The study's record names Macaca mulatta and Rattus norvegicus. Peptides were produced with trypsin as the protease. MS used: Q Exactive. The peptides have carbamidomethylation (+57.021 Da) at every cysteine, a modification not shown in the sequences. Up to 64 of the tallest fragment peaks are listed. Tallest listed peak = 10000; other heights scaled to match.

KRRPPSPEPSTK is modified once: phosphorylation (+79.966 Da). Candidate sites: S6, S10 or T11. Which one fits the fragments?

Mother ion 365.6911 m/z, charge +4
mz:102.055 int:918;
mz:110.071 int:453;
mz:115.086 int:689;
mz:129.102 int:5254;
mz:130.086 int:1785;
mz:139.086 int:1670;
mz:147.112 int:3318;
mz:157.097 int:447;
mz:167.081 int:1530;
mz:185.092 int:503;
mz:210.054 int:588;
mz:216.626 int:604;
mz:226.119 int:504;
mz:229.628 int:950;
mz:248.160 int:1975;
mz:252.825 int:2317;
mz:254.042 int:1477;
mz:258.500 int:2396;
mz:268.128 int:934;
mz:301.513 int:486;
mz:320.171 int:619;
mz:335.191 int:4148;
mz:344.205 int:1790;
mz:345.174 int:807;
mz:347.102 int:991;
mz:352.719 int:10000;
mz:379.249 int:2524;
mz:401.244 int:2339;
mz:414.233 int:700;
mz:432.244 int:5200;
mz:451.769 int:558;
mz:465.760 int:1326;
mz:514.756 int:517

Fits S6, not S10: y4^2 at 216.626, y3 at 335.191 and y4 at 432.244. Supporting ion data: y2 at 248.160, y3 at 335.191 and y4 at 432.244. Fit: S6, not T11. The modification is assigned to S6: KRRPPS(ph)PEPSTK.

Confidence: high
Ions assigned: 102.055 -> imm E, 129.102 -> y1-H2O, 130.086 -> y1-NH3, 147.112 -> y1, 157.097 -> int PS-CO, 167.081 -> int PS-H2O, 185.092 -> int PS, 216.626 -> y4^2, 248.160 -> y2, 335.191 -> y3, 352.719 -> b6-H3PO4^2, 401.244 -> b7-H3PO4^2, 414.233 -> y4-H2O, 432.244 -> y4, 514.756 -> b8^2